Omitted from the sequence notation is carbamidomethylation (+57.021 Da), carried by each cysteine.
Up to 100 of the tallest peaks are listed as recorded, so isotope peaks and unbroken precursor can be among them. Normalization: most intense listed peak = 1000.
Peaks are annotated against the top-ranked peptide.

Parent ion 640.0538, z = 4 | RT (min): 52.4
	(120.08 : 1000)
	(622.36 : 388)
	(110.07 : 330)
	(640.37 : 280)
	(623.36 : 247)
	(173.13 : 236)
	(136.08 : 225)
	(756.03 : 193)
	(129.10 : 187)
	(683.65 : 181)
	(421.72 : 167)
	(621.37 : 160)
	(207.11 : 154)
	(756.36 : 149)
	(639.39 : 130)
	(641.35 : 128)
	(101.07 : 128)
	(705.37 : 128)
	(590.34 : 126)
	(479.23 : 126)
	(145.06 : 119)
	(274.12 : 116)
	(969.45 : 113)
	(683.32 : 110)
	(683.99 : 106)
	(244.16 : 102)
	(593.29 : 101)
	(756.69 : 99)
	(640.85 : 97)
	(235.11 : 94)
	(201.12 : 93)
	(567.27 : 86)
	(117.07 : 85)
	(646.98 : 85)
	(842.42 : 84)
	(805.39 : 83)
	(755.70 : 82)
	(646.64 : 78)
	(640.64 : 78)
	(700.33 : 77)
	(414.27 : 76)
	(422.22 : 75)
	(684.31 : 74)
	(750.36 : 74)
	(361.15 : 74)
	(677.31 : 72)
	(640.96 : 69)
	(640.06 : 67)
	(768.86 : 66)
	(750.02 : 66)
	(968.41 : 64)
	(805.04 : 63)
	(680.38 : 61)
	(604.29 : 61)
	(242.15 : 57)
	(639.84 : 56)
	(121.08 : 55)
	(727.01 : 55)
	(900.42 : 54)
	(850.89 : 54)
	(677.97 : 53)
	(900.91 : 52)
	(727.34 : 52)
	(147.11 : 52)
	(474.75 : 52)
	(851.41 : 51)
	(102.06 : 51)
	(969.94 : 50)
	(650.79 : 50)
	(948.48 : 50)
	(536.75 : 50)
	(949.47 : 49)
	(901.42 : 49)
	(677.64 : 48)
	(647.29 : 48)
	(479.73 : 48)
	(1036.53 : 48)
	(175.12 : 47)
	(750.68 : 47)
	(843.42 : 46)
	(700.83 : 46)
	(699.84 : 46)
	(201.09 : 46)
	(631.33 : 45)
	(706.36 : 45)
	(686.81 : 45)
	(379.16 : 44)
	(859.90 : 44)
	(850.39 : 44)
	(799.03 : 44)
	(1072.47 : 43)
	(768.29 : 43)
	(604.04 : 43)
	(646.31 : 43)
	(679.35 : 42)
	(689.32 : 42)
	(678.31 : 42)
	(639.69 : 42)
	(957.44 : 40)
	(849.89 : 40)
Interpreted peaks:
  147.11 y1
  590.34 y4
  705.37 y5
  842.42 y6
  421.72 y6²⁺
  957.44 y7
  479.23 y7²⁺
  1072.47 y8
  536.75 y8²⁺
  593.29 y9²⁺
  650.79 y10²⁺
  700.33 y11²⁺
  768.86 y12²⁺
  567.27 y13³⁺
  900.91 y14²⁺
  969.45 y15²⁺
  646.64 y15³⁺
  689.32 y16³⁺
  727.01 y17³⁺
  756.03 y18³⁺
  805.04 y19³⁺
  604.04 y19⁴⁺
  145.06 b2
  379.16 b4
  686.81 b12²⁺
  129.10 y1-H2O
  274.12 b3-H2O
  361.15 b4-H2O
  849.89 b15-NH3²⁺
  117.07 a2
  173.13 int(SI-CO)
  201.12 int(SI)
  207.11 int(SF-CO)
  235.11 int(SF)
  242.15 int(IQ)
  101.07 immonium Q
  110.07 immonium H
  120.08 immonium F
  136.08 immonium Y
  121.08 immonium F M+1
  422.22 y6²⁺ M+1
  479.73 y7²⁺ M+1
  604.29 y19⁴⁺ M+1
  646.98 y15³⁺ M+1
  700.83 y11²⁺ M+1
  727.34 y17³⁺ M+1
  756.36 y18³⁺ M+1
  756.69 y18³⁺ M+2
  805.39 y19³⁺ M+1
  850.39 b15-NH3²⁺ M+1
  850.89 b15-NH3²⁺ M+2
  901.42 y14²⁺ M+1
First choice: GSFSIQHTYHVDIN[Deamidated]DHDWTRK, 99%
Modifications: deamidation on N14
Molecular formula: C113H161N33O36
Monoisotopic mass: 2556.1782 Da
Error: +3.1 ppm
Explained intensity: 59%
Bonds covered: 17 of 20
Protein match: Semenogelin-2 (SEMG2, Q02383)
Taxon: Homo sapiens
Precursor neutral mass: 2556.186 Da

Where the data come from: Taxonomy: Homo sapiens. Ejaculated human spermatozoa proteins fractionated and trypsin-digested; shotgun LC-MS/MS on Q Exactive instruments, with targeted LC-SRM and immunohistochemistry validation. Sample details: material: ejaculated spermatozoa. enzyme=trypsin. Fragmentation: HCD.